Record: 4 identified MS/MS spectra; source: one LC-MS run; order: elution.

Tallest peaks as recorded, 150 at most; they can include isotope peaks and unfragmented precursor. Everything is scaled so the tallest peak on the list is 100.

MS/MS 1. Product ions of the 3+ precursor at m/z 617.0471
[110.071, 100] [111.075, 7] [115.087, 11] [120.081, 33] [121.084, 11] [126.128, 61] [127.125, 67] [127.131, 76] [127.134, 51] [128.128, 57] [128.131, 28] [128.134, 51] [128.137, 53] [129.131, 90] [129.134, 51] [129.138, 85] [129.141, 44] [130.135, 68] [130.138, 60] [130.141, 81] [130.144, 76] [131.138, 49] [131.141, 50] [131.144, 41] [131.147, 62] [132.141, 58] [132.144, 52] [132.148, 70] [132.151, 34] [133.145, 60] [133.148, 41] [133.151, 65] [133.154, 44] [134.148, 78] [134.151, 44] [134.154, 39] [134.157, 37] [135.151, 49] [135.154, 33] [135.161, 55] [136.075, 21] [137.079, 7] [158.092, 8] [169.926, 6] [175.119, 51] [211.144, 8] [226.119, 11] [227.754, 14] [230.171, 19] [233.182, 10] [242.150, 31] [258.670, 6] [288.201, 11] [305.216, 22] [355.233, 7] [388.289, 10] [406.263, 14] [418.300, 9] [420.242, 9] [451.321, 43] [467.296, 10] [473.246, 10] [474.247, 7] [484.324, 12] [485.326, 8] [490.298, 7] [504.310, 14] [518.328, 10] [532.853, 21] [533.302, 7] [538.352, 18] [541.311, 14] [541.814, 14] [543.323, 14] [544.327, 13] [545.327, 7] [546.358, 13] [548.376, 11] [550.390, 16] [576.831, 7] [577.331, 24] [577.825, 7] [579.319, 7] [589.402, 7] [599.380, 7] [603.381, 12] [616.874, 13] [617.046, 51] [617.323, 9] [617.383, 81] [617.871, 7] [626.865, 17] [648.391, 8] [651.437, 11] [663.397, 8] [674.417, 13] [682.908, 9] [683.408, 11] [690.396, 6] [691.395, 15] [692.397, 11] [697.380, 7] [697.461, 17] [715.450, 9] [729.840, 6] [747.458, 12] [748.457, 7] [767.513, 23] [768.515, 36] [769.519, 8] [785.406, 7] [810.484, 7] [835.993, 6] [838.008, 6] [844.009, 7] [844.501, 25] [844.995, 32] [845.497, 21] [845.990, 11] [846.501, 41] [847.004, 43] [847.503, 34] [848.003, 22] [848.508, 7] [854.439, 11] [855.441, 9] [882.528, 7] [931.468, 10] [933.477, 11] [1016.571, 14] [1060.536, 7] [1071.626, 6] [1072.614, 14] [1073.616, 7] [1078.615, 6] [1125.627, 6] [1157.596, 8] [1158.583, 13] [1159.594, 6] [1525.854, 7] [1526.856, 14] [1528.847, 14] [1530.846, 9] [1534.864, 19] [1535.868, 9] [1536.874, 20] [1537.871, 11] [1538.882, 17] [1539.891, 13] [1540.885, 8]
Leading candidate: [TMTpro]-DK[TMTpro]NDAVLPLVR selected as M+1, good
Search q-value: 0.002
Explained peaks:
mz,ion
126.128,reporter ion
127.125,reporter ion
127.131,reporter ion
127.134,reporter ion
128.128,reporter ion
128.131,reporter ion
128.134,reporter ion
128.137,reporter ion
129.131,reporter ion
129.134,reporter ion
129.138,reporter ion
129.141,reporter ion
130.135,reporter ion
130.138,reporter ion
130.141,reporter ion
130.144,reporter ion
131.138,reporter ion
131.141,reporter ion
131.144,reporter ion
131.147,reporter ion
132.141,reporter ion
132.144,reporter ion
132.148,reporter ion
132.151,reporter ion
133.145,reporter ion
133.148,reporter ion
133.151,reporter ion
133.154,reporter ion
134.148,reporter ion
134.151,reporter ion
134.154,reporter ion
134.157,reporter ion
135.151,reporter ion
135.154,reporter ion
135.161,reporter ion
158.092,y1-NH3
175.119,y1
305.216,tag ion
420.242,b1
467.296,y4-NH3
484.324,y4
485.326,y4+i
541.311,b4²⁺
541.814,b4²⁺+i
576.831,b5²⁺
577.331,b5²⁺+i
682.908,b7²⁺
683.408,b7²⁺+i
767.513,y7
768.515,y7+i
769.519,y7+2i
882.528,y8

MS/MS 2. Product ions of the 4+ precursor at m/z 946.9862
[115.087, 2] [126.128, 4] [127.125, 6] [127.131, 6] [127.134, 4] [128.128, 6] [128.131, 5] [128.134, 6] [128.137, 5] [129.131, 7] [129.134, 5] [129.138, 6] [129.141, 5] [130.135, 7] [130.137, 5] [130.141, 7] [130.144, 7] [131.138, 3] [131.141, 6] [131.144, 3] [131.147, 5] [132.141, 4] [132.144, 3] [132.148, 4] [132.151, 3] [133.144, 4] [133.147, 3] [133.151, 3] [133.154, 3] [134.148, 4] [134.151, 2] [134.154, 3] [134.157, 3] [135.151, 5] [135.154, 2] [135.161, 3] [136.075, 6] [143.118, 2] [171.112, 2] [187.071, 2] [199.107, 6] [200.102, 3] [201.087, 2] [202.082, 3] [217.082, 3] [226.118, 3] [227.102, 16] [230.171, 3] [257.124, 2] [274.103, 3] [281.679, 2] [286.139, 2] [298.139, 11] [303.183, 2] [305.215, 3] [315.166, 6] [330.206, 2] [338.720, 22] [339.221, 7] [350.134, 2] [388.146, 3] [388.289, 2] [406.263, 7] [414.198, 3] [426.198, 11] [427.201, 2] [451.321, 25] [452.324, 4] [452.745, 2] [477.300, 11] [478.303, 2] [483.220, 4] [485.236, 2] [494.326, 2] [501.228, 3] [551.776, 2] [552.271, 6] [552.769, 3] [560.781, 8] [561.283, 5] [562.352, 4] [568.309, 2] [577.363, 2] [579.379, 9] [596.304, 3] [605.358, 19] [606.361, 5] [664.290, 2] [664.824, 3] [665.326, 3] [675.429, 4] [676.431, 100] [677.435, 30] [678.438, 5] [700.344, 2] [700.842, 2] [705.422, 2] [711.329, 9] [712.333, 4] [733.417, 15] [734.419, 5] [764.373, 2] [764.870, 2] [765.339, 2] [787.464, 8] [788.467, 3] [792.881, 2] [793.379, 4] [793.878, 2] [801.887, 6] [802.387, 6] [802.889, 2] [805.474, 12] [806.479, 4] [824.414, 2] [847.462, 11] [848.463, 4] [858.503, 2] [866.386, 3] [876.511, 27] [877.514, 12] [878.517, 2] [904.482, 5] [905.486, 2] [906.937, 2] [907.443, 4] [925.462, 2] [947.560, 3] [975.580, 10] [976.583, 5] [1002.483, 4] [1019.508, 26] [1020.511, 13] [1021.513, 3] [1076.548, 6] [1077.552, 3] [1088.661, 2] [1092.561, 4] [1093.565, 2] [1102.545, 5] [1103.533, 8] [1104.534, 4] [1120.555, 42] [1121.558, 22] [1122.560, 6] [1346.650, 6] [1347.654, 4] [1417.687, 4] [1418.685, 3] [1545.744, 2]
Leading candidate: [TMTpro]-TAQQNGDTPEAQGLDITTYGESNLVAEPQK[TMTpro] selected as M+1, good
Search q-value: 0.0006
Explained peaks:
mz,ion
126.128,reporter ion
127.125,reporter ion
127.131,reporter ion
127.134,reporter ion
128.128,reporter ion
128.131,reporter ion
128.134,reporter ion
128.137,reporter ion
129.131,reporter ion
129.134,reporter ion
129.138,reporter ion
129.141,reporter ion
130.135,reporter ion
130.137,reporter ion
130.141,reporter ion
130.144,reporter ion
131.138,reporter ion
131.141,reporter ion
131.144,reporter ion
131.147,reporter ion
132.141,reporter ion
132.144,reporter ion
132.148,reporter ion
132.151,reporter ion
133.144,reporter ion
133.147,reporter ion
133.151,reporter ion
133.154,reporter ion
134.148,reporter ion
134.151,reporter ion
134.154,reporter ion
134.157,reporter ion
135.151,reporter ion
135.154,reporter ion
135.161,reporter ion
136.075,immonium Y
143.118,internal GL-CO
171.112,internal GL
187.071,internal GE
199.107,internal TP
200.102,internal AQ
201.087,internal EA
202.082,internal SN
217.082,internal DT
226.118,internal PQ
227.102,internal PE
257.124,internal QQ
274.103,internal GDT
281.679,y2-NH3²⁺
286.139,internal GLD
298.139,internal PEA
305.215,tag ion
315.166,internal SNL
330.206,y3-NH3²⁺
338.720,y3²⁺
339.221,y3²⁺+i
350.134,internal YGE
388.146,internal NGDT
406.263,b1
414.198,internal QGLD
426.198,internal PEAQ
427.201,internal PEAQ+i
451.321,y1
452.324,y1+i
477.300,b2
478.303,b2+i
483.220,internal PEAQG
562.352,y2-NH3
577.363,a3
579.379,y2
596.304,internal PEAQGL
605.358,b3
606.361,b3+i
676.431,y3
677.435,y3+i
678.438,y3+2i
705.422,a4
733.417,b4
734.419,b4+i
787.464,y4-H2O
788.467,y4-H2O+i
805.474,y4
806.479,y4+i
847.462,b5
848.463,b5+i
858.503,y5-H2O
876.511,y5
877.514,y5+i
878.517,y5+2i
904.482,b6
905.486,b6+i
975.580,y6
976.583,y6+i
1002.483,b7-NH3
1019.508,b7
1020.511,b7+i
1021.513,b7+2i
1088.661,y7
1092.561,a8
1093.565,a8+i
1102.545,b8-H2O
1103.533,b8-NH3
1104.534,b8-NH3+i
1120.555,b8
1121.558,b8+i
1122.560,b8+2i
1346.650,b10
1347.654,b10+i
1417.687,b11
1418.685,b11+i
1545.744,b12

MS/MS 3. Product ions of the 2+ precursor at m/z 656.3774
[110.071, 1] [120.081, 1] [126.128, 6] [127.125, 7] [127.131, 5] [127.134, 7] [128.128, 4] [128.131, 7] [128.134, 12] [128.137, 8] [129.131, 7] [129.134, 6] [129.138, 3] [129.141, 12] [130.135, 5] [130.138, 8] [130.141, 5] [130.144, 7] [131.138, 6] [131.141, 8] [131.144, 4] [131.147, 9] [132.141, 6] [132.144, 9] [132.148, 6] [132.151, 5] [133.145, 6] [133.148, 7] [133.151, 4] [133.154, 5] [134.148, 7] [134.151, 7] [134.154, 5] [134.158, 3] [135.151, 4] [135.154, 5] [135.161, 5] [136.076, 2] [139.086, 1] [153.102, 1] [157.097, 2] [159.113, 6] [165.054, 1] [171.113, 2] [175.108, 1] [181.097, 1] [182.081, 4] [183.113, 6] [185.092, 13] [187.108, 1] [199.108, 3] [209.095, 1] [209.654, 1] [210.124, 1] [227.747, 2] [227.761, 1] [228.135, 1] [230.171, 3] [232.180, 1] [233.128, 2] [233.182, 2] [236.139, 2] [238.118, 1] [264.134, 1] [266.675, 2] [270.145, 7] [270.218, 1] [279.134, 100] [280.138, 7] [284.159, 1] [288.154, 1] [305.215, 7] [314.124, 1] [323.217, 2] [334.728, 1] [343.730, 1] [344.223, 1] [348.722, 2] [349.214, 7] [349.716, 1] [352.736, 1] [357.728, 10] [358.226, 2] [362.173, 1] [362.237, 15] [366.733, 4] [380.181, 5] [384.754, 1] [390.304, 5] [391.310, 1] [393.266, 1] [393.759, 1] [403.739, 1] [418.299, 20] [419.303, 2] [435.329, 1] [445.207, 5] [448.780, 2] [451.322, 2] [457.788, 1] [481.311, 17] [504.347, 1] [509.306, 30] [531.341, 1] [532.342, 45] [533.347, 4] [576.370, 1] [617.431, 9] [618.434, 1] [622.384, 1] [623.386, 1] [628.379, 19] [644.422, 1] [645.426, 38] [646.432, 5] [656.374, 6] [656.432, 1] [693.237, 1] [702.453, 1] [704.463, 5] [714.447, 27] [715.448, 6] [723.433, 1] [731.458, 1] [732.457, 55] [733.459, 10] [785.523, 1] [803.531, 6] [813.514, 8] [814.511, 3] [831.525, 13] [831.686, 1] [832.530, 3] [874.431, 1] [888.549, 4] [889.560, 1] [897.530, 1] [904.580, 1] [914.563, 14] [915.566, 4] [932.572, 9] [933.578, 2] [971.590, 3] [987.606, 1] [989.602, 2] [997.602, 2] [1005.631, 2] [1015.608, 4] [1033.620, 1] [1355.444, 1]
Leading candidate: [TMTpro]-LNLSVTTPY, firm
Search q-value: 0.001
Explained peaks:
mz,ion
126.128,reporter ion
127.125,reporter ion
127.131,reporter ion
127.134,reporter ion
128.128,reporter ion
128.131,reporter ion
128.134,reporter ion
128.137,reporter ion
129.131,reporter ion
129.134,reporter ion
129.138,reporter ion
129.141,reporter ion
130.135,reporter ion
130.138,reporter ion
130.141,reporter ion
130.144,reporter ion
131.138,reporter ion
131.141,reporter ion
131.144,reporter ion
131.147,reporter ion
132.141,reporter ion
132.144,reporter ion
132.148,reporter ion
132.151,reporter ion
133.145,reporter ion
133.148,reporter ion
133.151,reporter ion
133.154,reporter ion
134.148,reporter ion
134.151,reporter ion
134.154,reporter ion
134.158,reporter ion
135.151,reporter ion
135.154,reporter ion
135.161,reporter ion
136.076,immonium Y
159.113,internal SV-CO
171.113,internal TP-CO
181.097,internal TP-H2O
182.081,y1
187.108,internal SV
199.108,internal TP
228.135,internal NL
270.145,internal SVT-H2O
279.134,y2
280.138,y2+i
288.154,internal SVT
305.215,tag ion
362.173,y3-H2O
380.181,y3
390.304,a1
391.310,a1+i
418.299,b1
419.303,b1+i
504.347,a2
532.342,b2
533.347,b2+i
617.431,a3
618.434,a3+i
645.426,b3
646.432,b3+i
656.374,parent²⁺
704.463,a4
714.447,b4-H2O
715.448,b4-H2O+i
732.457,b4
733.459,b4+i
803.531,a5
813.514,b5-H2O
814.511,b5-H2O+i
831.525,b5
832.530,b5+i
904.580,a6
914.563,b6-H2O
915.566,b6-H2O+i
932.572,b6
933.578,b6+i
1005.631,a7
1015.608,b7-H2O
1033.620,b7

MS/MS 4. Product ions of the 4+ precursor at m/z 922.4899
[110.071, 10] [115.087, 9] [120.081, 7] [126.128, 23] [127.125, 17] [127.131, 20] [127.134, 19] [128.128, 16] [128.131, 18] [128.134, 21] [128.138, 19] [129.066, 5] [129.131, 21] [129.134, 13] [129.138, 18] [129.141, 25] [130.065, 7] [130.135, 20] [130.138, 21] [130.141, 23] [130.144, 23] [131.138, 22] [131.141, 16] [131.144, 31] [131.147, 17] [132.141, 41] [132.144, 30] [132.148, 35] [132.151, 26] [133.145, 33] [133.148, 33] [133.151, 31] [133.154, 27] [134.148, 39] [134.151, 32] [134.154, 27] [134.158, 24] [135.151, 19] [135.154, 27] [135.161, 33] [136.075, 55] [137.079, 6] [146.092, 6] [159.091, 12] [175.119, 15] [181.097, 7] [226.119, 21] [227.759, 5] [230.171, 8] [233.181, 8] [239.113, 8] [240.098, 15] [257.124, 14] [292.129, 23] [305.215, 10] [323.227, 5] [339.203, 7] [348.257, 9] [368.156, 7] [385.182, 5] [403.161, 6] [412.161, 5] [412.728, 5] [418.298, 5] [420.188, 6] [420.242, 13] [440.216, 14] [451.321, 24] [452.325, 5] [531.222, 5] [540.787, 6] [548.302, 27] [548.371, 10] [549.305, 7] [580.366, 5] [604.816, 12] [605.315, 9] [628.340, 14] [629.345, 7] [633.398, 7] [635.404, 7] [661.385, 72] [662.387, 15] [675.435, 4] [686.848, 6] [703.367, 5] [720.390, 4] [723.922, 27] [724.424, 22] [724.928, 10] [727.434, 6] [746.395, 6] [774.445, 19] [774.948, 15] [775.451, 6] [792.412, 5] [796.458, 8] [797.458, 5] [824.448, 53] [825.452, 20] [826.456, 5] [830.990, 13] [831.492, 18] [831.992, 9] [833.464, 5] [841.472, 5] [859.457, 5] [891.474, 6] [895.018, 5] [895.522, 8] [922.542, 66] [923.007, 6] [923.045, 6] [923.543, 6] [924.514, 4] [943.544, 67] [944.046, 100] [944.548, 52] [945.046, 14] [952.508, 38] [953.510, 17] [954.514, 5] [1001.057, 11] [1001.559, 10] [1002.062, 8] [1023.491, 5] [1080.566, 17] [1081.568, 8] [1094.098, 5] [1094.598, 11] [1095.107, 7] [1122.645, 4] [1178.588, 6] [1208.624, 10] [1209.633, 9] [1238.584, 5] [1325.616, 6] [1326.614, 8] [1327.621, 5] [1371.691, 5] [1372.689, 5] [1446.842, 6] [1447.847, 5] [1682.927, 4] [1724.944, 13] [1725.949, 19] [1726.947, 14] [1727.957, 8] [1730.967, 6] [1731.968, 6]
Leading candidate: [TMTpro]-DQLYQQQYQWDPQLTPARPQGLFEK[TMTpro] selected as M+1, firm
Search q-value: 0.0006
Explained peaks:
mz,ion
120.081,immonium F
126.128,reporter ion
127.125,reporter ion
127.131,reporter ion
127.134,reporter ion
128.128,reporter ion
128.131,reporter ion
128.134,reporter ion
128.138,reporter ion
129.131,reporter ion
129.134,reporter ion
129.138,reporter ion
129.141,reporter ion
130.135,reporter ion
130.138,reporter ion
130.141,reporter ion
130.144,reporter ion
131.138,reporter ion
131.141,reporter ion
131.144,reporter ion
131.147,reporter ion
132.141,reporter ion
132.144,reporter ion
132.148,reporter ion
132.151,reporter ion
133.145,reporter ion
133.148,reporter ion
133.151,reporter ion
133.154,reporter ion
134.148,reporter ion
134.151,reporter ion
134.154,reporter ion
134.158,reporter ion
135.151,reporter ion
135.154,reporter ion
135.161,reporter ion
136.075,immonium Y
137.079,immonium Y+i
159.091,immonium W
226.119,internal PQ
257.124,internal QQ
292.129,internal YQ
305.215,tag ion
339.203,internal PQL
385.182,internal QQQ
420.188,internal YQQ
420.242,b1
451.321,y1
452.325,y1+i
548.302,b2
549.305,b2+i
580.366,y2
661.385,b3
662.387,b3+i
723.922,y10²⁺
724.424,y10²⁺+i
724.928,y10²⁺+2i
727.434,y3
774.445,y11²⁺
774.948,y11²⁺+i
775.451,y11²⁺+2i
796.458,a4
797.458,a4+i
824.448,b4
825.452,b4+i
826.456,b4+2i
830.990,y12²⁺
831.492,y12²⁺+i
831.992,y12²⁺+2i
895.018,y13²⁺
895.522,y13²⁺+i
924.514,a5
943.544,y14²⁺
944.046,y14²⁺+i
944.548,y14²⁺+2i
945.046,y14²⁺+3i
952.508,b5
953.510,b5+i
954.514,b5+2i
1001.057,y15²⁺
1001.559,y15²⁺+i
1002.062,y15²⁺+2i
1080.566,b6
1081.568,b6+i
1094.098,y16²⁺
1094.598,y16²⁺+i
1095.107,y16²⁺+2i
1122.645,y7
1208.624,b7
1209.633,b7+i
1371.691,b8
1372.689,b8+i
1446.842,y10
1447.847,y10+i

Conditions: organism=Homo sapiens. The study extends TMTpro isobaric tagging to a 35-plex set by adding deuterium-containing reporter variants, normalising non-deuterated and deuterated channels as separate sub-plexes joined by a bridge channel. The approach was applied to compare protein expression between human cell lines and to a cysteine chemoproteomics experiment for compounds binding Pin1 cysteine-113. Conditions of this sample: material: cells. Digest: trypsin. Which fragmentation method? HCD.